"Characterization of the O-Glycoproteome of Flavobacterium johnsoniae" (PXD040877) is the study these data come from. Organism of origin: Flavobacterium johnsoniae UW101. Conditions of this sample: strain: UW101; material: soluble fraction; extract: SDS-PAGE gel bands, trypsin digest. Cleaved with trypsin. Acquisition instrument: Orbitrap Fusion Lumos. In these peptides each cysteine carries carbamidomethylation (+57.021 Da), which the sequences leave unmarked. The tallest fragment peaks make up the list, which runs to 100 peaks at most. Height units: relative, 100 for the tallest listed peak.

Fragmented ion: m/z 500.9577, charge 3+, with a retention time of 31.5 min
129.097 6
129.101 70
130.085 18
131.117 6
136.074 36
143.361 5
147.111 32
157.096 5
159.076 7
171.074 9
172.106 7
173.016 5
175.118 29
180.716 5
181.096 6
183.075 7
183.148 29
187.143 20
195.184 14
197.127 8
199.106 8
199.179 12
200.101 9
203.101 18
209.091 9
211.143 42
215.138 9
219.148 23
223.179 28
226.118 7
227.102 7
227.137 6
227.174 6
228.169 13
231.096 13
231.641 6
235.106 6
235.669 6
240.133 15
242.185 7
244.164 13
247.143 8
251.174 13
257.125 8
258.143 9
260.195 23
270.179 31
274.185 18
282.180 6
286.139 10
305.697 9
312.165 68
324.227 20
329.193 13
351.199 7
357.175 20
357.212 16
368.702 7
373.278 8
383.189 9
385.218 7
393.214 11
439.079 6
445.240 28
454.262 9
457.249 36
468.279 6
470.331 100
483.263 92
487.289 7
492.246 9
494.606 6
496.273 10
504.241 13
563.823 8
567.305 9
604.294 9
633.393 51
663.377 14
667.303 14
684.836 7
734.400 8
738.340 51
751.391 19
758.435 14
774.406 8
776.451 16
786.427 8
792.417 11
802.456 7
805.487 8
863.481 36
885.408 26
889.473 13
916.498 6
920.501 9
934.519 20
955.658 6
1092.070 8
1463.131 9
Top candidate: VKEPIASE(me)YPLIK (high, 90%)
Chemical formula: C71H117N15O20 | Theoretical neutral mass: 1499.8599 Da | Error: -5.8 ppm | Matched intensity: 36% | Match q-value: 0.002 | Source protein: Alanine dehydrogenase (Fjoh_0022, A5FP13) | Measured neutral mass: 1499.851 Da | Residues the ladder does not order: V1-K2
Fragment assignments: 147.111 = y1, 260.195 = y2, 373.278 = y3, 187.143 = y3 2+, 470.331 = y4, 235.669 = y4 2+, 633.393 = y5, 776.451 = y6, 863.481 = y7, 934.519 = y8, 228.169 = b2, 357.212 = b3, 454.262 = b4, 129.101 = y1-H2O, 130.085 = y1-NH3, 242.185 = y2-H2O, 758.435 = y6-H2O, 563.823 = y10-H2O 2+, 211.143 = b2-NH3, 282.180 = internal-PIA, 324.227 = internal-PLI, 468.279 = internal-KEPI, 487.289 = internal-YPLI, 136.074 = Y immonium